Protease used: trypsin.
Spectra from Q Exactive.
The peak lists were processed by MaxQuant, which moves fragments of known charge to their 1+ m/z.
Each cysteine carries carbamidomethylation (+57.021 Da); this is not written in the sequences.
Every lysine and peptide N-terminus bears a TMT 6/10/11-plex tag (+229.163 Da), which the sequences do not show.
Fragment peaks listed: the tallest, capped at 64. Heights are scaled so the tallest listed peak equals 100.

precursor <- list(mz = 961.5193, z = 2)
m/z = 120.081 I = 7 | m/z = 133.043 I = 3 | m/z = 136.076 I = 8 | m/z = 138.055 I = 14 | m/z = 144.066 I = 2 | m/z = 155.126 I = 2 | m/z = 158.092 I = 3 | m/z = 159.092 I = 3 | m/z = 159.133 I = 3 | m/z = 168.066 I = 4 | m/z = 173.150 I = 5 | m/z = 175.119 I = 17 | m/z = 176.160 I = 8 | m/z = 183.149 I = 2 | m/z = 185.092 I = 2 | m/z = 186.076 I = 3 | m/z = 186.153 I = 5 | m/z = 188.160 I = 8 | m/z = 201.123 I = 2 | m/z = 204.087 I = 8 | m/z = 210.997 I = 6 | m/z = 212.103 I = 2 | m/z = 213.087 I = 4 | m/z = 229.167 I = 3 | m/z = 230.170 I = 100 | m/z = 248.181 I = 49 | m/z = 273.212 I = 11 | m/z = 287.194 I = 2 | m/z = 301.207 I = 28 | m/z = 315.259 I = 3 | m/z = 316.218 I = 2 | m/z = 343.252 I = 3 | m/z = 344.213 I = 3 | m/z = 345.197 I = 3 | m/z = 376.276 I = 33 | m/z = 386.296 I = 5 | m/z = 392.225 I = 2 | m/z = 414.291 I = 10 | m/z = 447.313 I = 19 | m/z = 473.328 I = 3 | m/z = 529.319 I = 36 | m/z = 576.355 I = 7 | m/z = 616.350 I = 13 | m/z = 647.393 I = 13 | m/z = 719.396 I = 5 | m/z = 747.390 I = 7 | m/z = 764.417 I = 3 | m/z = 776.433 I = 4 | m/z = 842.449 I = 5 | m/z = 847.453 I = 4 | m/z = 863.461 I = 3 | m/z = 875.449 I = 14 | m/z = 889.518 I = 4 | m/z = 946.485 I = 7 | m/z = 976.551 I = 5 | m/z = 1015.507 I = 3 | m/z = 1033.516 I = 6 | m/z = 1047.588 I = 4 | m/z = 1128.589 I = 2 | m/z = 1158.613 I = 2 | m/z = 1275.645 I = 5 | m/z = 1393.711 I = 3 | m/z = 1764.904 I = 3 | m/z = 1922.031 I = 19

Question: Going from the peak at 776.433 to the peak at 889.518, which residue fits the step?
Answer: The peaks are 113.085 apart, matching leucine or isoleucine (L/I) with residue mass 113.084.

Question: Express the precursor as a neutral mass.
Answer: The m/z less the proton mass (1.00728), all multiplied by 2, is 1921.024 Da.

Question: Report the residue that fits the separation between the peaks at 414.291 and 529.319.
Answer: A gap of 115.028 fits aspartate (D), residue mass 115.027.

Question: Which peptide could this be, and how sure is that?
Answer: {"AIDSMQASLEAEAK": "firm, 99%"}

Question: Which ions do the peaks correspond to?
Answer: {"201.12": "int. SL", "230.17": "tag ion", "273.21": "a1", "301.21": "b1", "376.28": "y1", "386.30": "a2", "414.29": "b2", "447.31": "y2", "529.32": "b3", "576.36": "y3", "616.35": "b4", "647.39": "y4", "719.40": "a5", "747.39": "b5", "776.43": "y5", "847.45": "a6", "875.45": "b6", "889.52": "y6", "946.49": "b7", "976.55": "y7", "1015.51": "b8-H2O", "1033.52": "b8", "1047.59": "y8", "1128.59": "b9-H2O", "1158.61": "y9-NH3", "1275.65": "b10", "1393.71": "y11", "1922.03": "parent"}

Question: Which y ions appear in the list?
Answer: y1, y2, y3, y4, y5, y6, y7, y8 and y11.

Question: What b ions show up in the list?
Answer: b1, b2, b3, b4, b5, b6, b7, b8 and b10.

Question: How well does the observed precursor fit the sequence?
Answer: Error +0.4 ppm vs. calculated m/z 961.5189.